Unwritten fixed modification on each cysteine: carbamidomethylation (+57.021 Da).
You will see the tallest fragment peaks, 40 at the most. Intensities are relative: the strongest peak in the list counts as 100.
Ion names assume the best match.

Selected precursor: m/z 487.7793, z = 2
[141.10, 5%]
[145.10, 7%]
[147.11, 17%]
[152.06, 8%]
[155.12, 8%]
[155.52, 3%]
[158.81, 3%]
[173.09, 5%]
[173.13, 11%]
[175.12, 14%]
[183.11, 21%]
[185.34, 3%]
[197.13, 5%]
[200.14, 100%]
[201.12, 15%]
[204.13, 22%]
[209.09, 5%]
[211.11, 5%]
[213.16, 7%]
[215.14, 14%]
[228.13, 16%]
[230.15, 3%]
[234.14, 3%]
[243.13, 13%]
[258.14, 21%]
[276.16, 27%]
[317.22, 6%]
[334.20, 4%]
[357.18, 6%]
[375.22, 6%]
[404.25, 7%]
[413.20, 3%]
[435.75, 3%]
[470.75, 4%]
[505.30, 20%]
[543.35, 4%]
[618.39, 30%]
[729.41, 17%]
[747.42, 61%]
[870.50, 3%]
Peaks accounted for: 147.11 y1 +K | 204.13 y2 +G | 317.22 y3 +L | 404.25 y4 +S | 505.30 y5 +T | 747.42 y7 +EL | 228.13 b2 +NL | 357.18 b3 +E | 729.41 y7-H2O | 211.11 b2-NH3 | 200.14 a2 | 173.13 internal SL-CO | 183.11 internal SL-H2O | 197.13 internal LT-H2O | 201.12 internal SL | 215.14 internal LT | 243.13 internal LE | 258.14 internal SLG
Candidate sequences:
1. NLELTSLGK (99%)
Elemental formula: C42H75N11O15; Mass error: -0.4 ppm; Explained intensity: 71%; Cleavages seen: 7 of 8; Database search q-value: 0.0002; Protein match: ATP-dependent RNA helicase A (rha-1, Q22307); Protein's organism: Caenorhabditis elegans; Measured neutral mass: 973.544 Da

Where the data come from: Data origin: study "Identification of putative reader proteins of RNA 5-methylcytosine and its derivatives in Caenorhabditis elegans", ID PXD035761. Material from Caenorhabditis elegans was analysed. Conditions of this sample: material: whole worm lysate, RNA bait pulldown; time: gravid adult; medium: NGM plates with E. coli HB101. Protease used: trypsin. Acquisition was done on Q Exactive. Fragment m/z values are singly charged equivalents where a charge could be assigned, and as recorded otherwise.